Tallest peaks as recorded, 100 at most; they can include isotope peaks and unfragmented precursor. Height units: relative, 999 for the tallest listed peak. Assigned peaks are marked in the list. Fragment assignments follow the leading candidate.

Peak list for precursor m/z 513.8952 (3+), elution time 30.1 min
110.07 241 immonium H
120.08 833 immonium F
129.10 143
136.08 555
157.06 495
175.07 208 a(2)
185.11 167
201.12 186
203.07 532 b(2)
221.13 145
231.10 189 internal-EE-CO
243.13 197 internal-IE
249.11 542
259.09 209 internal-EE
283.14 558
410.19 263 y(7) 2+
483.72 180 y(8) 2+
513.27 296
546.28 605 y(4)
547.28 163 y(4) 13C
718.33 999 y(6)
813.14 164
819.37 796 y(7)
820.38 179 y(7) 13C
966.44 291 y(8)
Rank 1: SDIEEFTGDSHFR
Assignment confidence: 0.90
Runners-up: n/a
Molecular formula: C66H94N18O25 | Explained intensity: 64% | Observed mass: 1538.664 Da | Order not fixed by the main ion series: S1-D2, I3-E5, G8-D9, S10-R13

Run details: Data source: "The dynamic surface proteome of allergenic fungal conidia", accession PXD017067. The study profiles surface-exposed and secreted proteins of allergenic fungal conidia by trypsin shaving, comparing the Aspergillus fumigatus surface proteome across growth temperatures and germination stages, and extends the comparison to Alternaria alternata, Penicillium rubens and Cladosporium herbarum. The proteins had been digested by trypsin. MS used: Q Exactive.